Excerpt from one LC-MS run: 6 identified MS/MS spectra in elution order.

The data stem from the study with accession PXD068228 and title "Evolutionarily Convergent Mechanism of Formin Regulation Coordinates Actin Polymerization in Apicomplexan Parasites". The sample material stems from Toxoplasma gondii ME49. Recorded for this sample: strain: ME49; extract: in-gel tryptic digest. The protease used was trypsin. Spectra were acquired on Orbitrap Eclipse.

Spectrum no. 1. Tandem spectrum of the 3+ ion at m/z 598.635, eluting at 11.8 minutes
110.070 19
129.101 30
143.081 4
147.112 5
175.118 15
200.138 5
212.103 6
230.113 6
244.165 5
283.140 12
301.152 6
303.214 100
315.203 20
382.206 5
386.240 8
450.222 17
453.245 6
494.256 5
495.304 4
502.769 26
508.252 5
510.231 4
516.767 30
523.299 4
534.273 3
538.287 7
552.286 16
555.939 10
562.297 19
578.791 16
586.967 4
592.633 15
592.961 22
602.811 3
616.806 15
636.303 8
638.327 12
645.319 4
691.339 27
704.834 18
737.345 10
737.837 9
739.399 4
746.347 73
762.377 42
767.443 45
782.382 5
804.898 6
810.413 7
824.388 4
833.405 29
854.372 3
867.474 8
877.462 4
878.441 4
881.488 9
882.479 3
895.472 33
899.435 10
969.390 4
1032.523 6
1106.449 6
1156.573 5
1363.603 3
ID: KGSLHDSGLHAEGSDKR
Posterior probability: 99%
Elemental formula: C73H120N26O27 | Observed mass: 1792.883 Da
Peak annotations:
ion	m/z
y(1)	175.118
y(2)	303.214
y(5)	562.297
y(6)	691.339
y(7)	762.377
y(8)	899.435
y(8)++	450.222
y(11)	1156.573
y(11)++	578.791
y(12)++	636.303
y(13)++	704.834
y(15)++	804.898
y(16)++	833.405
y(16)+++	555.939
b(4)	386.240
b(5)	523.299
b(6)	638.327
b(8)	782.382
b(9)	895.472
b(10)	1032.523
b(10)++	516.767
b(11)++	552.286
b(12)++	616.806
b(13)++	645.319
b(15)++	746.347
b(9)-H2O	877.462
b(9)-NH3	878.441
b(10)-NH3++	508.252
b(15)-H2O++	737.345
b(15)-NH3++	737.837
a(5)	495.304
a(9)	867.474
parent-H2O+++	592.633
parent-NH3+++	592.961
immonium H	110.070
Likely interfering peptide: AASAKPAAAAAPAK [z=2] - b(2) 143.081, y(1) 147.112, b(3) 230.113, b(4) 301.152, y(3) 315.203, y(9) 767.443, b(11) 881.488

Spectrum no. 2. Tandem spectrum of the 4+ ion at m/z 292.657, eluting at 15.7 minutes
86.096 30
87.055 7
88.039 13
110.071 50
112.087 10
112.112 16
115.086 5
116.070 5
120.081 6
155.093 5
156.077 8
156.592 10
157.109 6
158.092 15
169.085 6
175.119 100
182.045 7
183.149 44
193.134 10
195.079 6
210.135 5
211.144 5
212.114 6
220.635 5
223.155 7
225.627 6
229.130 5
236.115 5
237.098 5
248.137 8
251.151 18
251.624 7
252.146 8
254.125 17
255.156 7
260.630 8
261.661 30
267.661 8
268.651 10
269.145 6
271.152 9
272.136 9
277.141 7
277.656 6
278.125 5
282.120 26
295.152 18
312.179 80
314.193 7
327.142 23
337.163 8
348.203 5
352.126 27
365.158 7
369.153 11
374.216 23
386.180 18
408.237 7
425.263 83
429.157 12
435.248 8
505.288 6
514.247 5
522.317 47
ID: NRDM(+15.99)LPLHR
Posterior probability: 99%
Elemental formula: C48H82N18O14S | Observed mass: 1166.599 Da
Peak annotations:
ion	m/z
y(1)	175.119
y(2)	312.179
y(2)++	156.592
y(3)	425.263
y(4)	522.317
y(4)++	261.661
b(2)	271.152
b(3)	386.180
y(1)-H2O	157.109
y(1)-NH3	158.092
y(2)-NH3	295.152
y(3)-NH3	408.237
y(4)-NH3	505.288
b(2)-NH3	254.125
b(3)-NH3	369.153
a(1)	87.055
int. LP-CO	183.149
int. LP	211.144
int. LH-CO	223.155
int. LH	251.151
int. RD	272.136
int. PLH	348.203
immonium L/I	86.096
immonium D	88.039
immonium H	110.071
immonium R-NH3	112.087

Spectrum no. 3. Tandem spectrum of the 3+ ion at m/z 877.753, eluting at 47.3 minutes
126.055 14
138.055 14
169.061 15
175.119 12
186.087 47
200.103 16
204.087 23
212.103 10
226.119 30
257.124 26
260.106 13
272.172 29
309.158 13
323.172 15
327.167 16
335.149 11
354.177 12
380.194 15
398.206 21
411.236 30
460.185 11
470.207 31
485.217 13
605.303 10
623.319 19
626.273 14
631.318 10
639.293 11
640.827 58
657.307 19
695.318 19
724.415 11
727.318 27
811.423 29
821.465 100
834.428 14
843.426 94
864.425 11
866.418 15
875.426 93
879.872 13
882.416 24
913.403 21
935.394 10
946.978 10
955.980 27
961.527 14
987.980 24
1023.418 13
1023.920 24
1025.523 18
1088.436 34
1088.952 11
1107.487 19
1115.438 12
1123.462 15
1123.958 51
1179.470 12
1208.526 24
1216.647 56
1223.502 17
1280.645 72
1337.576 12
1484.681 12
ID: MQPQTAPGAPPAGM(+15.99)PGTGM(+15.99)PPQQVPR
Posterior probability: 90%
Elemental formula: C111H179N33O35S3 | Observed mass: 2630.237 Da
Peak annotations:
ion	m/z
y(1)	175.119
y(2)	272.172
y(6)	724.415
y(7)	821.465
y(7)++	411.236
y(9)	1025.523
y(12)	1280.645
y(12)++	640.827
y(17)++	875.426
y(20)++	987.980
b(2)	260.106
b(4)	485.217
b(6)	657.307
b(9)	882.416
y(9)-CH4SO	961.527
y(12)-CH4SO	1216.647
y(17)-CH4SO++	843.426
y(17)-H2O++	866.418
y(20)-CH4SO++	955.980
b(6)-H2O	639.293
int. APG	226.119
int. PQT-H2O	309.158
int. PPQ	323.172
int. PQT	327.167
int. QPQ	354.177
int. PQTA	398.206
int. PGTGM(+15.99)	460.185
int. M(+15.99)PPQ	470.207

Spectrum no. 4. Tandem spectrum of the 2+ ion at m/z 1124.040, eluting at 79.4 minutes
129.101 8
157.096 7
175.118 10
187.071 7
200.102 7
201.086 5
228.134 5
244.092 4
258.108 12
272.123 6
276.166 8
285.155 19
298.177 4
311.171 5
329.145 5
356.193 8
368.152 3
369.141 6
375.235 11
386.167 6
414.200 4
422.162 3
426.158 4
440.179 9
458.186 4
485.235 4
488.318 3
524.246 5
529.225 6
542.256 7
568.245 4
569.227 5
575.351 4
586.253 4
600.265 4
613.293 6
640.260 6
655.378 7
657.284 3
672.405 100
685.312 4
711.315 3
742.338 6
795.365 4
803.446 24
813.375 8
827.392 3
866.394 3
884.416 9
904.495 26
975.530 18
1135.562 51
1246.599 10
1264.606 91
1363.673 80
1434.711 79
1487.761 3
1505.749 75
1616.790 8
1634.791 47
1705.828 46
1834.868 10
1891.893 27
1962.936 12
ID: GVQAGEAEAAVEC(+57.02)ATMPSIVTR
Posterior probability: 99%
Elemental formula: C92H155N27O34S2 | Observed mass: 2246.065 Da
Peak annotations:
ion	m/z
y(1)	175.118
y(2)	276.166
y(3)	375.235
y(4)	488.318
y(5)	575.351
y(6)	672.405
y(7)	803.446
y(8)	904.495
y(9)	975.530
y(10)	1135.562
y(11)	1264.606
y(12)	1363.673
y(13)	1434.711
y(14)	1505.749
y(15)	1634.791
y(16)	1705.828
y(17)	1834.868
y(18)	1891.893
y(19)	1962.936
b(2)	157.096
b(3)	285.155
b(4)	356.193
b(6)	542.256
b(7)	613.293
b(8)	742.338
b(9)	813.375
b(10)	884.416
y(6)-NH3	655.378
y(11)-H2O	1246.599
y(15)-H2O	1616.790
b(6)-H2O	524.246
b(9)-H2O	795.365
b(10)-H2O	866.394
a(2)	129.101
int. GE	187.071
int. QA	200.102
int. EA	201.086
int. VQ	228.134
int. AGE	258.108
int. AEA	272.123
int. PSI	298.177
int. AGEA	329.145
int. QAGE	386.167

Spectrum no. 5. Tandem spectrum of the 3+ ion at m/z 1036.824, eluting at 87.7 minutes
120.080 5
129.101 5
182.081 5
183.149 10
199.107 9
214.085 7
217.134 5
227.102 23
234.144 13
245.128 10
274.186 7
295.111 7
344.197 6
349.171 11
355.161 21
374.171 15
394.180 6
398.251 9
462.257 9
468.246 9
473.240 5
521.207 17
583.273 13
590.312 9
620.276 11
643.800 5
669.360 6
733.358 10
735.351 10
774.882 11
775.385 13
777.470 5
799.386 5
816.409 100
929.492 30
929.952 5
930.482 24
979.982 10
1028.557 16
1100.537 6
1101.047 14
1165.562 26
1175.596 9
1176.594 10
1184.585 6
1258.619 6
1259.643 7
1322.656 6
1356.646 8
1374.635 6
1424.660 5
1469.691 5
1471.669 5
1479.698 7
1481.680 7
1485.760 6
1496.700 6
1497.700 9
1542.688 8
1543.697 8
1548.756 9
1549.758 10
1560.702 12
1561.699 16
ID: GEPITIM(+15.99)HDFTSGSAPEFM(+15.99)VLPEQIDSK
Posterior probability: 90%
Elemental formula: C136H210N32O47S2 | Observed mass: 3107.450 Da
Peak annotations:
ion	m/z
y(2)	234.144
y(3)	349.171
y(4)	462.257
y(5)	590.312
y(7)	816.409
y(8)	929.492
y(9)	1028.557
y(10)	1175.596
y(11)	1322.656
y(13)	1548.756
y(13)++	774.882
b(15)	1560.702
b(27)++	1481.680
y(1)-H2O	129.101
y(7)-NH3	799.386
b(15)-CH4SO	1496.700
b(15)-H2O	1542.688
int. PEQ	355.161
int. PEF	374.171
int. FM(+15.99)V	394.180
int. LPEQ	468.246
int. PEFM(+15.99)	521.207
int. PEQID	583.273
int. PEFM(+15.99)V	620.276
int. PEFM(+15.99)VL	733.358
immonium F	120.080
y(13)++ isotope	775.385
y(10) isotope	1176.594
b(15)-CH4SO isotope	1497.700
b(15)-H2O isotope	1543.697
y(13) isotope	1549.758
b(15) isotope	1561.699

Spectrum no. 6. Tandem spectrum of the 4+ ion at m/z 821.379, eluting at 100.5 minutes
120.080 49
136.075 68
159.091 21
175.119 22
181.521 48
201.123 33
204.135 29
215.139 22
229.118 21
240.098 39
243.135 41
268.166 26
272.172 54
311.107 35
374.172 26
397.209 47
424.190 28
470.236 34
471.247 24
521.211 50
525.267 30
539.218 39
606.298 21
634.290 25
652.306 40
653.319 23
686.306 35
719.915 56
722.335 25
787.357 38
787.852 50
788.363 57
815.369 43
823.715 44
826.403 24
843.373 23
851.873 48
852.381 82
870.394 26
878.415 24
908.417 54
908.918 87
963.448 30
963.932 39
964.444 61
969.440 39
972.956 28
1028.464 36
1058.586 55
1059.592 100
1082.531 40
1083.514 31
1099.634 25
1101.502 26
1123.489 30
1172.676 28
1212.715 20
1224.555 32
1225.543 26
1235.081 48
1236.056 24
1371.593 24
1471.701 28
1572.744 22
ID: EVYM(+15.99)IYPGLEQQLEMAFTC(+57.02)HDLQHEGK
Posterior probability: 99%
Elemental formula: C144H216N36O46S3 | Observed mass: 3281.487 Da
Peak annotations:
ion	m/z
y(2)	204.135
y(4)	470.236
y(7)	826.403
y(8)	963.448
y(9)	1123.489
y(10)	1224.555
y(11)	1371.593
y(11)++	686.306
y(13)++	787.357
y(14)++	851.873
y(15)++	908.417
y(24)+++	964.444
b(2)	229.118
b(4)	539.218
b(5)	652.306
b(6)	815.369
b(8)	969.440
b(9)	1082.531
y(16)-NH3++	963.932
y(21)-H2O++	1225.543
b(3)-H2O	374.172
b(4)-H2O	521.211
b(5)-H2O	634.290
a(2)	201.123
int. LE-CO	215.139
int. LE	243.135
int. PGL	268.166
int. YM(+15.99)	311.107
int. PGLE	397.209
int. YM(+15.99)I	424.190
int. PGLEQ	525.267
immonium F	120.080
immonium Y	136.075
y(13)++ isotope	787.852
y(14)++ isotope	852.381
y(15)++ isotope	908.918